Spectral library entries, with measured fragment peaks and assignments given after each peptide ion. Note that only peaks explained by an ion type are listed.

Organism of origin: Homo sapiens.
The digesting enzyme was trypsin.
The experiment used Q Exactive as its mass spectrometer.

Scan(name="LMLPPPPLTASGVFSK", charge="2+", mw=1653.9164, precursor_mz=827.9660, ions=[(649.3602, 1000, "y13++"), (552.3087, 852, "y11++"), (245.1319, 544, "b2"), (600.8350, 520, "y12++"), (120.0808, 433, "imm. F"), (129.1022, 413, "y1-H2O"), (1103.6152, 395, "y11"), (217.1379, 355, "a2"), (147.1127, 295, "y1"), (381.2129, 289, "y3"), (1200.6515, 261, "y12"), (195.1121, 230, "PP internal"), (211.1443, 207, "LP internal"), (234.1445, 202, "y2"), (130.0862, 181, "y1-NH3"), (183.1487, 155, "LP-CO internal"), (437.2610, 74, "b4-H2O"), (358.2154, 68, "b3"), (167.1184, 67, "PP-CO internal"), (1006.5535, 63, "y10"), (104.0529, 56, "imm. M")])
Estimated confidence: 0.99

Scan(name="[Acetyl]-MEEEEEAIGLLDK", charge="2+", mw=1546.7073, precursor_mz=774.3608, ions=[(545.3284, 1000, "y5"), (174.0586, 752, "b1"), (262.1402, 574, "y2"), (102.0553, 557, "imm. E"), (729.4456, 544, "y7"), (375.2253, 286, "y3"), (129.1023, 277, "y1-H2O"), (1116.5723, 264, "y10"), (658.4153, 252, "y6"), (147.1121, 250, "y1"), (432.1446, 233, "b3"), (858.4793, 229, "y8"), (303.0999, 214, "b2"), (146.0640, 181, "a1"), (130.0870, 162, "y1-NH3"), (104.0530, 158, "imm. M")])
Estimated confidence: 0.99

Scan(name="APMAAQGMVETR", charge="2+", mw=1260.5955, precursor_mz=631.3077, ions=[(891.4357, 1000, "y8"), (962.4741, 940, "y9"), (692.3434, 619, "y6"), (141.1022, 614, "a2"), (300.1381, 610, "b3"), (820.3969, 575, "y7"), (371.1742, 559, "b4"), (276.1664, 546, "y2"), (104.0535, 535, "imm. M"), (169.0973, 484, "b2"), (175.1196, 373, "y1"), (595.7860, 274, "y11++"), (282.1270, 196, "b3-H2O"), (101.0717, 163, "imm. Q"), (945.4427, 121, "y9-NH3")])
Estimated confidence: 0.99